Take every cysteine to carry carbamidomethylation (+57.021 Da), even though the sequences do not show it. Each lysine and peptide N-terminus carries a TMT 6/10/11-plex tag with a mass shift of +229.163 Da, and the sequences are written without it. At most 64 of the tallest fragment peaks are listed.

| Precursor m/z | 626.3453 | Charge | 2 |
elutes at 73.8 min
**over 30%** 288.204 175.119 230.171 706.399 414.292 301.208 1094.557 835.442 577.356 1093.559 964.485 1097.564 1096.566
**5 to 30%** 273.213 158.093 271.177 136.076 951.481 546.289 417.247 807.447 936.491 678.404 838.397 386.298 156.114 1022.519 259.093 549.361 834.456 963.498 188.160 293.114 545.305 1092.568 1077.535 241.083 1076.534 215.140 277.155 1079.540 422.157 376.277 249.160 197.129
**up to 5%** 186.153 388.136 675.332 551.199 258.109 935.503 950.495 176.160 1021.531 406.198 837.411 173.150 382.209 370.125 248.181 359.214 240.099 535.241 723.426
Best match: ALYEQ(deam)EIR
ID confidence: 99%
Close rivals: none found
Error: +4.1 ppm; Intensity explained: 73%; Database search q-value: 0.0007; Taxon: Mus musculus; Neutral mass: 1250.676 Da; Residues whose order the peaks leave open: none
Interpreted peaks:
288.204 → y2
175.119 → y1
230.171 → tag ion
706.399 → b4
414.292 → b2
301.208 → b1
835.442 → b5
577.356 → b3
964.485 → b6
273.213 → a1
158.093 → y1-NH3
271.177 → y2-NH3
136.076 → imm. Y
951.481 → y7
546.289 → y4
417.247 → y3
807.447 → a5
936.491 → a6
678.404 → a4
838.397 → y6
386.298 → a2
259.093 → int EQ(deam)
549.361 → a3
293.114 → int YE
241.083 → int EQ(deam)-H2O
277.155 → int LY
422.157 → int YEQ(deam)
249.160 → int LY-CO
388.136 → int EQ(deam)E
675.332 → y5
551.199 → int YEQ(deam)E
406.198 → int LYE
370.125 → int EQ(deam)E-H2O
535.241 → int LYEQ(deam)

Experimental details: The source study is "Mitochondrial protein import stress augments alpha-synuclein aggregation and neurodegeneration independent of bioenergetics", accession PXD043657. The sample comes from Mus musculus. Sample conditions: material: spinal cord, Triton X-100 insoluble fraction; extract: 0.5% Triton X-100 insoluble fraction. Peptides were produced with trypsin as the protease. Instrument = Orbitrap Fusion Lumos.